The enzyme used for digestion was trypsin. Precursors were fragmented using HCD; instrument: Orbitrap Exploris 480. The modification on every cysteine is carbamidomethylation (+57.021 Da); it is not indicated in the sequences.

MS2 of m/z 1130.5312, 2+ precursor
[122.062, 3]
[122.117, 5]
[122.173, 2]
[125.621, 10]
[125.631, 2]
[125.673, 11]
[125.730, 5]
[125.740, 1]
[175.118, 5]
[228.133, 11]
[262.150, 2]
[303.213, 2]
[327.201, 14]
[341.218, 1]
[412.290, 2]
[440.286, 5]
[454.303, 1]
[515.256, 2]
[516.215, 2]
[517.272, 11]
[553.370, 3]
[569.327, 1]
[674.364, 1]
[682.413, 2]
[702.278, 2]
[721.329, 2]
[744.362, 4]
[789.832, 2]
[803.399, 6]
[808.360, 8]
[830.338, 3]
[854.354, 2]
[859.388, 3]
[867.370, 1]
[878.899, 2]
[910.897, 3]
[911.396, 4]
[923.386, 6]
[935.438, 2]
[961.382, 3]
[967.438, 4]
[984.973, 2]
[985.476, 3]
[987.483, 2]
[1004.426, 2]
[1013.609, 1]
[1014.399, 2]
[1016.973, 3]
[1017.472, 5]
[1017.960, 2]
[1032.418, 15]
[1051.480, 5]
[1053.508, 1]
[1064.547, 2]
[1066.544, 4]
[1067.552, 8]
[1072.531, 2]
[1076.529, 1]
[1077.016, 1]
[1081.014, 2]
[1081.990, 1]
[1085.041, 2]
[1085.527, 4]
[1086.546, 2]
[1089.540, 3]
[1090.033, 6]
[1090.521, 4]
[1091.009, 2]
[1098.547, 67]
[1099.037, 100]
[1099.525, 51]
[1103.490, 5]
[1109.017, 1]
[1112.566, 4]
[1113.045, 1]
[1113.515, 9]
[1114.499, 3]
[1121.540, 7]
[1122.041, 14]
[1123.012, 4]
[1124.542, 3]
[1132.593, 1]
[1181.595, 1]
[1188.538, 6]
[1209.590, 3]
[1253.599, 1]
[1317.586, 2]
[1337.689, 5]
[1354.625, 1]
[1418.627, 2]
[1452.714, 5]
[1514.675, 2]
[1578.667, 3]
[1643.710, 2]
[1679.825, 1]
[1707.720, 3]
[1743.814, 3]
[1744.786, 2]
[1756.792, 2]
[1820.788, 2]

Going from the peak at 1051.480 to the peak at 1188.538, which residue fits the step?
The gap comes to 137.058. The residue that fits is histidine (H), residue mass 137.059.

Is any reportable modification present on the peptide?
Yes, the following: oxidation on M15.

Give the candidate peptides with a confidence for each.
VQVILECTEHKDSGM(ox)PGTSR (confidence 90%)

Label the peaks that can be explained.
y1 175.118, b2 228.133, y2 262.150, b3 327.201, internal QVI 341.218, a4 412.290, b4 440.286, internal QVIL 454.303, y5 517.272, b5 553.370, b6 682.413, y7 721.329, y8-CH4SO 744.362, y14++ 789.832, y8 808.360, y15++ 854.354, y9-CH4SO 859.388, y16-CH4SO++ 878.899, y16++ 910.897, y16++ isotope 911.396, y9 923.386, y17-CH4SO++ 935.438, y17++ 967.438, y18-CH4SO++ 984.973, y18-CH4SO++ isotope 985.476, y10-CH4SO 987.483, y18++ 1016.973, y18++ isotope 1017.472, y10 1051.480, b9 1072.531, p-H2O++ 1121.540, p-H2O++ isotope 1122.041, y11-CH4SO 1124.542, a10 1181.595, y11 1188.538, b10 1209.590, y12 1317.586, b11 1337.689, y13-CH4SO 1354.625, y13 1418.627, b12 1452.714, y14 1578.667, y15-CH4SO 1643.710, b15 1743.814, y16-CH4SO 1756.792, y16 1820.788

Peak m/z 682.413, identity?
The ion b6 gives the peak at m/z 682.413; it corresponds to the first 6 residues (VQVILE), charge 1+.